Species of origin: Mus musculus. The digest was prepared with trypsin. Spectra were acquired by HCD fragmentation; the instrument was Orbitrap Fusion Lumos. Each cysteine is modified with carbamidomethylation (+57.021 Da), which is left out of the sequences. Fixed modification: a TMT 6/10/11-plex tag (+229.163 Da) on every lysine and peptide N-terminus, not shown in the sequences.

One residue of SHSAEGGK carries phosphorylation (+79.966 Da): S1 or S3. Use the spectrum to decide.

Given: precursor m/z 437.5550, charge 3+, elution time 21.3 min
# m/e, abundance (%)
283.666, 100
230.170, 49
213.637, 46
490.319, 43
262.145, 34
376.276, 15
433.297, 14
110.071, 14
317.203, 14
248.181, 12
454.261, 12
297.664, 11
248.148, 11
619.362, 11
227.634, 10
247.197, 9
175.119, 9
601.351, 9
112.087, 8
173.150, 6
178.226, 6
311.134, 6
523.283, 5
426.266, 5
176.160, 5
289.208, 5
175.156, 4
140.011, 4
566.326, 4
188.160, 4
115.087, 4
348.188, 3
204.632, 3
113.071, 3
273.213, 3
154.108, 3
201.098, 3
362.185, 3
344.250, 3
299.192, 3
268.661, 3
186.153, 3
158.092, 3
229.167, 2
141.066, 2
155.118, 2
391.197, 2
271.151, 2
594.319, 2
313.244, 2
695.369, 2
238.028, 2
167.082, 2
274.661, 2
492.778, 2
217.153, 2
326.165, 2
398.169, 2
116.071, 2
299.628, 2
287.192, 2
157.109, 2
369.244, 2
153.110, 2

Fits S3, not S1: b2++ at 227.634, b1 at 317.203 and b2 at 454.261. Answer: S3 (SHS[Phospho]AEGGK).

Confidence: 0.99
Peak annotations: 110.071 imm. H; 217.153 y2++; 227.634 b2++; 230.170 cleaved tag; 262.145 b3-H3PO4++; 289.208 a1; 297.664 b4-H3PO4++; 311.134 b3++; 317.203 b1; 362.185 b5-H3PO4++; 376.276 y1; 426.266 a2; 433.297 y2; 454.261 b2; 490.319 y3; 523.283 b3-H3PO4; 594.319 b4-H3PO4; 601.351 y4-H2O; 619.362 y4